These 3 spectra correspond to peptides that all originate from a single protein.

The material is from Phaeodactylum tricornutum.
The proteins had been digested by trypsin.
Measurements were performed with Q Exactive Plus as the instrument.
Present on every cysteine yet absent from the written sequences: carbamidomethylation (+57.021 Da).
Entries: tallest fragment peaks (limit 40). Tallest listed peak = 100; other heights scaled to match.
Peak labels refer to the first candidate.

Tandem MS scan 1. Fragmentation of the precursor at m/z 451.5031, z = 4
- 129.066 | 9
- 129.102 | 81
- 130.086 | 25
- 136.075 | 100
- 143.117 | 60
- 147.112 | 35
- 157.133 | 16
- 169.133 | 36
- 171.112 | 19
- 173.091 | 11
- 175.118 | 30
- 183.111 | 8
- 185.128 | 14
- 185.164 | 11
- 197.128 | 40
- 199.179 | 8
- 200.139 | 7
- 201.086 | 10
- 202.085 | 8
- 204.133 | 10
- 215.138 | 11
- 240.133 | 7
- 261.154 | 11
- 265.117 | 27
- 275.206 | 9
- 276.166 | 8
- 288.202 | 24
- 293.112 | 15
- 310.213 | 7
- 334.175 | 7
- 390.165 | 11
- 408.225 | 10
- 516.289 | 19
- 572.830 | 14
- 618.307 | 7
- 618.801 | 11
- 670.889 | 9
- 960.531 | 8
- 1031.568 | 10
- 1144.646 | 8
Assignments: 147.112: y1, 275.206: y2, 960.531: y8, 1031.568: y9, 516.289: y9^2+, 1144.646: y10, 572.830: y10^2+, 670.889: y12^2+, 171.112: b2, 334.175: b3, 129.102: y1-H2O, 130.086: y1-NH3, 143.117: a2, 157.133: LA-CO internal, 169.133: PV-CO internal, 173.091: AE-CO internal, 185.128: LA internal, 197.128: PV internal, 201.086: AE internal, 265.117: YE-CO internal, 293.112: YE internal, 310.213: PVL internal, 390.165: YEP internal, 136.075: Y immonium
Sequence: AVYEPVLAEEKEAVKK (0.99)

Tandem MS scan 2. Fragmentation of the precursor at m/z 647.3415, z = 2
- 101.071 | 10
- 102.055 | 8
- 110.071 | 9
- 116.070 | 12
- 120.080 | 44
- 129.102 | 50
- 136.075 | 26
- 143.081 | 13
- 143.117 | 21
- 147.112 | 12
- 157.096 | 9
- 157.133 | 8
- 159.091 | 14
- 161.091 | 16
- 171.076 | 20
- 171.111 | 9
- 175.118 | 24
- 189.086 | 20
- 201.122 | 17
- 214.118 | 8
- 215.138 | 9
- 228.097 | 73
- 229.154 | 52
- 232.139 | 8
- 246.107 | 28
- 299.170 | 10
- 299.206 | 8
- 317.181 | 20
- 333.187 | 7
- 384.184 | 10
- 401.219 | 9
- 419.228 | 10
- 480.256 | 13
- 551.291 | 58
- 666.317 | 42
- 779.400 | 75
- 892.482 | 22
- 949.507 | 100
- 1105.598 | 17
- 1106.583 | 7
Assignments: 175.118: y1, 232.139: y2, 333.187: y3, 480.256: y4, 551.291: y5, 666.317: y6, 779.400: y7, 892.482: y8, 949.507: y9, 1105.598: y11, 189.086: b2, 246.107: b3, 171.076: b2-H2O, 228.097: b3-H2O, 384.184: b5-H2O, 161.091: a2, 129.102: GV-CO internal, 143.117: GI-CO internal, 157.096: GV internal, 171.111: GI internal, 214.118: GVG internal, 120.080: F immonium
Sequence: STGVGIIDAFTGR (0.99)

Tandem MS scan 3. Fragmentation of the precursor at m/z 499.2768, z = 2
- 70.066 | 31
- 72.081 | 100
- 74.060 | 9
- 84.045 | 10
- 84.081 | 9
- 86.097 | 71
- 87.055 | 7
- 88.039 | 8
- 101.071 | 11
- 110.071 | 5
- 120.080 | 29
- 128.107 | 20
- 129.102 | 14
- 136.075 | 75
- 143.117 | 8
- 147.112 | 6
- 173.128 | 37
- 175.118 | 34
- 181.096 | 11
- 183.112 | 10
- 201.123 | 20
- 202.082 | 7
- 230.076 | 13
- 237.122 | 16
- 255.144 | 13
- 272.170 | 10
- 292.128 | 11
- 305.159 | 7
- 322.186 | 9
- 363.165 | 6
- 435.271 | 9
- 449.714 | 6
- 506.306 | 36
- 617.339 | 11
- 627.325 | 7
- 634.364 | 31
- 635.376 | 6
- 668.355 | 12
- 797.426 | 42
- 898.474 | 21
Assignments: 175.118: y1, 322.186: y2, 435.271: y3, 506.306: y4, 634.364: y5, 797.426: y6, 898.474: y7, 201.123: b2, 305.159: y2-NH3, 617.339: y5-NH3, 183.112: b2-H2O, 173.128: a2, 292.128: YQ internal, 363.165: YQA internal, 72.081: V immonium, 74.060: T immonium, 84.045: Q-NH3 immonium, 86.097: L/I immonium, 101.071: Q immonium, 120.080: F immonium, 136.075: Y immonium
Sequence: VTYQALFR (0.99)

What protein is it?
Protein translocase subunit SecA (secA, B7FNY2).

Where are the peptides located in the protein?
STGVGIIDAFTGR (329-341), VTYQALFR (374-381), AVYEPVLAEEKEAVKK (622-637).

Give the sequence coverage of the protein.
Covered residues: 37/935 (4%).